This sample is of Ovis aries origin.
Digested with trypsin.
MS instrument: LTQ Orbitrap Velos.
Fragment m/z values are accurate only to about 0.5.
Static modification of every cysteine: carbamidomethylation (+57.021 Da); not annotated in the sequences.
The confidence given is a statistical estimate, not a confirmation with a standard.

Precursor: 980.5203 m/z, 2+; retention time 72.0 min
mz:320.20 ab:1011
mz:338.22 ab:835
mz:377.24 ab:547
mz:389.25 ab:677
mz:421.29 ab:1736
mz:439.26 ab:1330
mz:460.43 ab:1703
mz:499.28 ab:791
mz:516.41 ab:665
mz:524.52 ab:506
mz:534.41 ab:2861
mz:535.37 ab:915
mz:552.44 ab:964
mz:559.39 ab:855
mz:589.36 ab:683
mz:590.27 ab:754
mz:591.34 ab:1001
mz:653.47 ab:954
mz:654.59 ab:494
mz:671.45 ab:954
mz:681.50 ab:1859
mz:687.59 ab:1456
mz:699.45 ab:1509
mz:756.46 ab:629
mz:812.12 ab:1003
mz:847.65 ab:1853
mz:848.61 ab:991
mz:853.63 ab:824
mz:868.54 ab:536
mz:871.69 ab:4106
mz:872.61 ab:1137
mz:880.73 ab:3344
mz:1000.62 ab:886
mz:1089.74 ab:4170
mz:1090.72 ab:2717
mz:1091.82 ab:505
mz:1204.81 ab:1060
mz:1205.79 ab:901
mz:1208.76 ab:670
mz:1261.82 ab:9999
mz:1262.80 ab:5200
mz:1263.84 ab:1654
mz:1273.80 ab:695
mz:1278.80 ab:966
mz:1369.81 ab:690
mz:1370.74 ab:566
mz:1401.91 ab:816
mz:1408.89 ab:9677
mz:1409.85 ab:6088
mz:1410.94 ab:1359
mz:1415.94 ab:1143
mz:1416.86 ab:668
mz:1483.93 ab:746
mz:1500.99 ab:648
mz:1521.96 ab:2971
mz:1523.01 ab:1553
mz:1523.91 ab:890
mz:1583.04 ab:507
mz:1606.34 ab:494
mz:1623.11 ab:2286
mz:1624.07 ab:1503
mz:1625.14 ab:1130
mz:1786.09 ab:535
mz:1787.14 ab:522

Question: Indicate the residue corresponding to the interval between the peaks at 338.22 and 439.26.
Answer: The distance between the peaks is 101.04, which fits the residue mass of threonine (T), 101.05.

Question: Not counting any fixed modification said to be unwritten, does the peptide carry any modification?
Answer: No, there is none to report.

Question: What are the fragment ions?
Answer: b3-H2O at 320.20 | b3 at 338.22 | y3 at 389.25 | b4-H2O at 421.29 | b4 at 439.26 | y4 at 460.43 | a5 at 524.52 | b5-H2O at 534.41 | b5-H2O 13C at 535.37 | b5 at 552.44 | y5 at 559.39 | a6 at 671.45 | b6-H2O at 681.50 | y6 at 687.59 | b6 at 699.45 | b7 at 756.46 | y14 2+ at 812.12 | y7 at 847.65 | y7 13C at 848.61 | b8-H2O at 853.63 | b8 or y15-H2O 2+ at 871.69 | y15 2+ at 880.73 | b9 at 1000.62 | y9 at 1089.74 | y9 13C at 1090.72 | y10 at 1204.81 | y10 13C at 1205.79 | y11 at 1261.82 | y11 13C at 1262.80 | b11 at 1273.80 | b12 at 1401.91 | y12 at 1408.89 | y12 13C at 1409.85 | b13-NH3 at 1483.93 | b13 at 1500.99 | y13 at 1521.96 | y13 13C at 1523.01 | y14 at 1623.11 | y14 13C at 1624.07 | b16 at 1786.09 | b16 13C at 1787.14

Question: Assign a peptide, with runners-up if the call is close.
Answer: SLHTLFGDELCKVATLR
Certainty: 99%

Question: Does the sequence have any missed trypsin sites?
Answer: Missed cleavage count: 1; located after K12.